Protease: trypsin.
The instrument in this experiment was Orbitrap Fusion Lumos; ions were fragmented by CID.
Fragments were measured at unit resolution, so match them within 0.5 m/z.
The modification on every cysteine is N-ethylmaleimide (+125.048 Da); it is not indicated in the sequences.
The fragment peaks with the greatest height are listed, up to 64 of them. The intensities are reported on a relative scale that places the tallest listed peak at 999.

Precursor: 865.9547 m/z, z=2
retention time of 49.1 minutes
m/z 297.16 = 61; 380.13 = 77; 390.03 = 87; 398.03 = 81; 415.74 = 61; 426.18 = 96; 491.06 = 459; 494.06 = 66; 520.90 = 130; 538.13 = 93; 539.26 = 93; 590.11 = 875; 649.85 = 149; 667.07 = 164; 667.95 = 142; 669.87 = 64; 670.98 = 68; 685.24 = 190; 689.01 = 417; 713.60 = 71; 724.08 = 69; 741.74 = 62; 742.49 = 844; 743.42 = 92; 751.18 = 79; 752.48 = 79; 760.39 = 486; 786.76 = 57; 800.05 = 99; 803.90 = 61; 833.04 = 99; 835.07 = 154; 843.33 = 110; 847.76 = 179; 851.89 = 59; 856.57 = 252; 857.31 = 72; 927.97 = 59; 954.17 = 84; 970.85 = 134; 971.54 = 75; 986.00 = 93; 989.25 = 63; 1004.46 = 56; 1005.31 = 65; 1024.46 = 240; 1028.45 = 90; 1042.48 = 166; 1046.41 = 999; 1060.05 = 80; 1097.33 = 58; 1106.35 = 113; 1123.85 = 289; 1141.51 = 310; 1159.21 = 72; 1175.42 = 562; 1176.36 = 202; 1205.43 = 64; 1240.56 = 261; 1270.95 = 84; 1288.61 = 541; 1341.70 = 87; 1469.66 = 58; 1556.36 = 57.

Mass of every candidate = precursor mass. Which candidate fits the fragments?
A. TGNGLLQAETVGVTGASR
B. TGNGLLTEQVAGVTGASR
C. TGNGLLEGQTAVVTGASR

Option C. b and y ions matched to peaks: 12 for A, 12 for B and 19 for C.

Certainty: 0.99
Matched peaks: y4 = 390.03 | b5-NH3 = 426.18 | y5 = 491.06 | b6-H2O = 538.13 | b6-NH3 = 539.26 | y6 = 590.11 | b7-H2O = 667.07 | b7 = 685.24 | y7 = 689.01 | b8-H2O = 724.08 | b8 = 742.49 | b8 isotope = 743.42 | y8 = 760.39 | y16++ = 786.76 | y9-H2O = 843.33 | y10 = 989.25 | b11-H2O = 1024.46 | y11-H2O = 1028.45 | b11 = 1042.48 | y11 = 1046.41 | b12 = 1141.51 | y12 = 1175.42 | y12 isotope = 1176.36 | b13 = 1240.56 | y13 = 1288.61 | b14 = 1341.70 | b16 = 1469.66